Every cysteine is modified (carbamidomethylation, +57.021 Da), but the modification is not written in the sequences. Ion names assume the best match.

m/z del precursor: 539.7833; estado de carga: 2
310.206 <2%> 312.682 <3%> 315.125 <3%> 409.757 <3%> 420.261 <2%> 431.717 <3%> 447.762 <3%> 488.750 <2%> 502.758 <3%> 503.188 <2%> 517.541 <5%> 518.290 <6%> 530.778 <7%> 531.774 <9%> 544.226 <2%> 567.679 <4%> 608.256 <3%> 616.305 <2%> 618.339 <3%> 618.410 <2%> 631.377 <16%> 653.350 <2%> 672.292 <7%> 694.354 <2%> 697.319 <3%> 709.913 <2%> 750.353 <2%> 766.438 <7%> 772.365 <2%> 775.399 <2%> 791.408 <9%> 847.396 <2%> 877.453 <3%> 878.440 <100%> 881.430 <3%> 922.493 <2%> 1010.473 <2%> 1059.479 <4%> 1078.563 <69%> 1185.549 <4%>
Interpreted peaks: y3 +K[+86.0368]ER = 518.29; y4 +L = 631.38; y5 +C = 791.41; y6 +S = 878.44; b6 = 775.40; parent-18^2 = 530.78
Leading candidate: TVSCLK[+86.0368]ER (confidence 0.90)
Modified residues: hydroxyisobutyrylation on K6 | Molecular formula: C44H79N13O16S | Source protein: Lipoyl synthase, mitochondrial (Lias, Q99M04) | Measured neutral mass: 1077.552 Da | Stretches of unproven order: T1-V2, E7-R8

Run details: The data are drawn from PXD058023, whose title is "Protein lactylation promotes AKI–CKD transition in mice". Species: Mus musculus. The digest was prepared with trypsin. Note that the instrument was timsTOF Pro. The peak lists were processed by MaxQuant, which moves fragments of known charge to their 1+ m/z.